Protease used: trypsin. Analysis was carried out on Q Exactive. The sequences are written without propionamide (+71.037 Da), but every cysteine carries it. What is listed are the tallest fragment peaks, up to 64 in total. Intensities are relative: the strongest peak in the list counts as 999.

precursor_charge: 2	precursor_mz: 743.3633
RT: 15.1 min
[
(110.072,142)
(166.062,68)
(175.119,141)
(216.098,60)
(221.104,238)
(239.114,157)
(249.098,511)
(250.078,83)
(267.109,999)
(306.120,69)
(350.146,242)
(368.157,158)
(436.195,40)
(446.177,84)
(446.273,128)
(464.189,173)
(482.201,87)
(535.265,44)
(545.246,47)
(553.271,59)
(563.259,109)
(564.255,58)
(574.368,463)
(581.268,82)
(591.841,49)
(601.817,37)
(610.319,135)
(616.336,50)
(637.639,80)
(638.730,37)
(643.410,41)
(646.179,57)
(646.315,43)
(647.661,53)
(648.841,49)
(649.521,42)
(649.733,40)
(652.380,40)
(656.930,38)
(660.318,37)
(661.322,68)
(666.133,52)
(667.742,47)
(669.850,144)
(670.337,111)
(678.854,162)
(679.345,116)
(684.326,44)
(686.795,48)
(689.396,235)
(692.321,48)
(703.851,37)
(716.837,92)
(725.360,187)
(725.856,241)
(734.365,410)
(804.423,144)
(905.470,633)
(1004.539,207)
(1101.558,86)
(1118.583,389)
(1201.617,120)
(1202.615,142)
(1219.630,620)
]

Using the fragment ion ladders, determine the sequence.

The precursor m/z of 743.3633 at charge 2+ translates to a neutral mass of 1484.712 Da.

Reading the y ions from the C-terminus, with water plus a proton (19.018) as the start:
y1 175.119: +156.101 = R
y? 446.273: +271.154 = residues left unassigned
y? 574.368: +128.095 = K
y? 689.396: +115.028 = D
y? 804.423: +115.027 = D
y? 905.470: +101.047 = T
y? 1004.539: +99.069 = V
y? 1118.583: +114.044 = N
y? 1219.630: +101.047 = T
MH+ - last y ion: 266.09 = a mass that would fit E + H

b-ion ladder, read starting at the N-terminus, from a single proton (1.007):
b2 267.109: +266.102 = a mass that would fit E + H
b3 368.157: +101.048 = T
b4 482.201: +114.044 = N
b5 581.268: +99.067 = V

So far the sequence reads [266.102]TNVTDDK[271.154]R, with masses in place of the unread parts.

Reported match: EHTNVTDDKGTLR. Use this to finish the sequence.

Gap 266.102 -> EH (266.102)
Gap 271.154 -> GTL (271.153)
Peptide mass: 1484.722 Da (calculated).

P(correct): 90%
Explained peaks: 175.119 y1, 446.273 y4, 574.368 y5, 689.396 y6, 804.423 y7, 905.470 y8, 1004.539 y9, 1118.583 y10, 1219.630 y11, 610.319 y11(2+), 678.854 y12(2+), 267.109 b2, 368.157 b3, 482.201 b4, 581.268 b5, 1101.558 y10-NH3, 1201.617 y11-H2O, 1202.615 y11-NH3, 669.850 y12-H2O(2+), 670.337 y12-NH3(2+), 249.098 b2-H2O, 350.146 b3-H2O, 464.189 b4-H2O, 563.259 b5-H2O, 239.114 a2, 553.271 a5, 734.365 p-H2O(2+), 216.098 internal-TN, 110.072 imm. H